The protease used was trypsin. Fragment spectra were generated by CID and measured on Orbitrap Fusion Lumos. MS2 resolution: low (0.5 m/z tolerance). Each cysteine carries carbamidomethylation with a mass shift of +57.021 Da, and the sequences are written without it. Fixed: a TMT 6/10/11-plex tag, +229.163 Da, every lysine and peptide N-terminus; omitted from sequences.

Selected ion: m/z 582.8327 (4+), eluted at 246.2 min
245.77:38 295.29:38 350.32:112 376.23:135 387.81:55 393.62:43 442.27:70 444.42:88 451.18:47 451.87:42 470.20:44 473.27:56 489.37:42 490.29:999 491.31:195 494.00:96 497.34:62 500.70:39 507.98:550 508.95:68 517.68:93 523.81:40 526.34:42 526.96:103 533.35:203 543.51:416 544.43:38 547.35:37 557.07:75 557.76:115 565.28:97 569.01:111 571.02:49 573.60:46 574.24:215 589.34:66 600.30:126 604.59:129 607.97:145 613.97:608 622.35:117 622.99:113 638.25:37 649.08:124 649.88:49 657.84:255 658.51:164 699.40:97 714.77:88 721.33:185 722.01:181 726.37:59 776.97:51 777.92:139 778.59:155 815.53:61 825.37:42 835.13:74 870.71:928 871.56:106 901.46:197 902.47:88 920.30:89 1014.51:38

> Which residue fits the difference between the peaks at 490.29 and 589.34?
The interval measures 99.05 and matches valine (V), residue mass 99.07.

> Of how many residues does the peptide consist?
It contains 18 residues.

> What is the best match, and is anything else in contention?
GLAEVSDIAEQVLNAVNK
Match probability: 0.99
Also possible: none close

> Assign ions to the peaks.
y1: 376.23
y2: 490.29
y2++: 245.77
y3: 589.34
y3++: 295.29
y5++: 387.81
y6++: 444.42
y7++: 494.00
y9++: 622.35
y10++: 657.84
y11++: 714.77
y13++: 815.53
b4: 600.30
b5: 699.40
b7: 901.46
b8: 1014.51
b8++: 507.98
b9++: 543.51
b10++: 607.97
b12++: 721.33
b13++: 777.92
b14++: 835.13
b15++: 870.71
b16++: 920.30
y2-NH3: 473.27
y10-H2O++: 649.08
y2 isotope: 491.31
b7 isotope: 902.47

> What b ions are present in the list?
b4, b5, b7, b8, b9, b10, b12, b13, b14, b15 and b16.

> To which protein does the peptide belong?
Retinoid-inducible serine carboxypeptidase (Scpep1, Q920A6), residues 226 to 243.

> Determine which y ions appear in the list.
y1, y2, y3, y5, y6, y7, y9, y10, y11 and y13.